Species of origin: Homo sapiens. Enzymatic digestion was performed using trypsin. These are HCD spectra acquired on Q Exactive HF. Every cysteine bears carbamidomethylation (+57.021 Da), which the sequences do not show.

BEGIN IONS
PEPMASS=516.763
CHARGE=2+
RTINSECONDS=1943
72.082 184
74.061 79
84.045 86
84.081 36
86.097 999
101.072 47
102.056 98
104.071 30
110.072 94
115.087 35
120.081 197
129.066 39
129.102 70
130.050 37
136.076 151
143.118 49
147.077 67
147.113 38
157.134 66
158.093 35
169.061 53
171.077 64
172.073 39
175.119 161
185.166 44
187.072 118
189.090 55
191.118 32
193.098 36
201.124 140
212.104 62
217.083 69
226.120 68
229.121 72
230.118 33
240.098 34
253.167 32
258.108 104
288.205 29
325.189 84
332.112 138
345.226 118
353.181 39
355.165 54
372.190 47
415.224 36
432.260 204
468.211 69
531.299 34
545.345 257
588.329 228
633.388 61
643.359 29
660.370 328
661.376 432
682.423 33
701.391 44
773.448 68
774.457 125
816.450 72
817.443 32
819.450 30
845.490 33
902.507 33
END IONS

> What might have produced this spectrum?
TDDIGGLWR
Posterior probability: 99%

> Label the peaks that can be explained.
- a1, 74.061
- imm L/I, 86.097
- y1-NH3, 158.093
- y1, 175.119
- a2, 189.090
- b2, 217.083
- b3, 332.112
- y4, 531.299
- y5, 588.329
- y7, 816.450
Probably co-isolated: EGALDLSGLR [z=2] - b2 187.072, b3 258.108, y2 288.205, y3 345.226, y4 432.260, y5 545.345, y6 660.370